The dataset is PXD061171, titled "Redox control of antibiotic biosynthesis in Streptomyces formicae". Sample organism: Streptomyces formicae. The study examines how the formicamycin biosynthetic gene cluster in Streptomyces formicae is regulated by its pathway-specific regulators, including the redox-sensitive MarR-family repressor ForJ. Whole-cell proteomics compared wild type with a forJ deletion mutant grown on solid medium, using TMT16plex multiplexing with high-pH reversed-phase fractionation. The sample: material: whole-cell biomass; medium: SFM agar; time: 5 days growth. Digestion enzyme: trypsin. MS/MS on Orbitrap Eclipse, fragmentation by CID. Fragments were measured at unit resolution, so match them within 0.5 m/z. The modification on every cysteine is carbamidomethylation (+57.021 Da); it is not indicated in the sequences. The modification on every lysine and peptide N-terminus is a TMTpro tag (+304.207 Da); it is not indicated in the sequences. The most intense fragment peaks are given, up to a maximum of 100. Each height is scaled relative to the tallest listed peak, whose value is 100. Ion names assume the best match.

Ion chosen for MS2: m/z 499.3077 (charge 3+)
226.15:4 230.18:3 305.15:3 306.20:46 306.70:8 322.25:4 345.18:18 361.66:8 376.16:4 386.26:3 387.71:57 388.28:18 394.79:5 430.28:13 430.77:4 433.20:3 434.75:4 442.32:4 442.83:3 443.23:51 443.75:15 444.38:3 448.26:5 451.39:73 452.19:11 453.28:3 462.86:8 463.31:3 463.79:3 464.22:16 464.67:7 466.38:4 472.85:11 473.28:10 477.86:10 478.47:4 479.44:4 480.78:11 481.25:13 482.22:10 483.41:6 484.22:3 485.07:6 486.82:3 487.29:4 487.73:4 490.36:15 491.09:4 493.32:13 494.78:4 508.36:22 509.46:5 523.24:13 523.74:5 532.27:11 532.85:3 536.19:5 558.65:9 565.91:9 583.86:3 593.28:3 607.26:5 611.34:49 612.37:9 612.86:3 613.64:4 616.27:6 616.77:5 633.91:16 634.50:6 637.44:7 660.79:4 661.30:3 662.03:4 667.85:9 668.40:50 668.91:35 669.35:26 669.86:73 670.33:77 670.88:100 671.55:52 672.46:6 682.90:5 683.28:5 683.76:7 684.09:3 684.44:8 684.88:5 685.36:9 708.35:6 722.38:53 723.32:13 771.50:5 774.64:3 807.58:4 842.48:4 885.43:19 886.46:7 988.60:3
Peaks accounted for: 345.18 is b3^2 | 430.28 is b5^2 | 451.39 is y1 | 452.19 is y1 isotope | 490.36 is y2-H2O | 493.32 is precursor-H2O^3 | 508.36 is y2 | 509.46 is y2 isotope | 523.24 is b7^2 | 532.27 is a2 | 637.44 is y3 | 708.35 is y4 | 807.58 is y5 | 988.60 is b6
Matches: {"RVEVAEGK": "fairly high"}
Modifications: only the fixed ones | Formula: C53[13C]14H116N14[15N]4O19 | Backbone bonds with an ion: 5 of 7 | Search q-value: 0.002 | Source protein: Methionine ABC transporter ATP-binding protein (KY5_7112, A0A291QJY4) | Residues: 538-545